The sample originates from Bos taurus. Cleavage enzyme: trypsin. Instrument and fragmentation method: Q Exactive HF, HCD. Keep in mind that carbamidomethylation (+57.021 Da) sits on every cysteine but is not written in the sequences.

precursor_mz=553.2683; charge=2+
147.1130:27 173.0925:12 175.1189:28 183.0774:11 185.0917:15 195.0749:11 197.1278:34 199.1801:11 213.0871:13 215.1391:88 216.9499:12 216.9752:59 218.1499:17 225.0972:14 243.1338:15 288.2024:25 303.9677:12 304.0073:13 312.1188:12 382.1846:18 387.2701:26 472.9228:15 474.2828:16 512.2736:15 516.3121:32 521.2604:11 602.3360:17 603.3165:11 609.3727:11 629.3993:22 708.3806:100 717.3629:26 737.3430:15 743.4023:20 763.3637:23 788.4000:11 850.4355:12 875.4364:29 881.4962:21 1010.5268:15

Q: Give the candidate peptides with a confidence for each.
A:
  ETSADQWLR	secure

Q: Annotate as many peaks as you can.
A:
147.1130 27 unknown
173.0925 12 unknown
175.1189 28 y1
183.0774 11 unknown
185.0917 15 unknown
195.0749 11 unknown
197.1278 34 unknown
199.1801 11 unknown
213.0871 13 b2-H2O
215.1391 88 unknown
216.9499 12 unknown
216.9752 59 unknown
218.1499 17 unknown
225.0972 14 unknown
243.1338 15 unknown
288.2024 25 y2
303.9677 12 unknown
304.0073 13 unknown
312.1188 12 unknown
382.1846 18 unknown
387.2701 26 unknown
472.9228 15 unknown
474.2828 16 y3
512.2736 15 unknown
516.3121 32 unknown
521.2604 11 unknown
602.3360 17 y4
603.3165 11 unknown
609.3727 11 unknown
629.3993 22 unknown
708.3806 100 unknown
717.3629 26 y5
737.3430 15 unknown
743.4023 20 unknown
763.3637 23 unknown
788.4000 11 y6
850.4355 12 unknown
875.4364 29 y7
881.4962 21 unknown
1010.5268 15 unknown

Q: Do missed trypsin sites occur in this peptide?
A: Zero missed sites.

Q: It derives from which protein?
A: Ubiquinol-cytochrome c reductase complex assembly factor 4 (UQCC4, Q1ECT8), residues 100 to 108.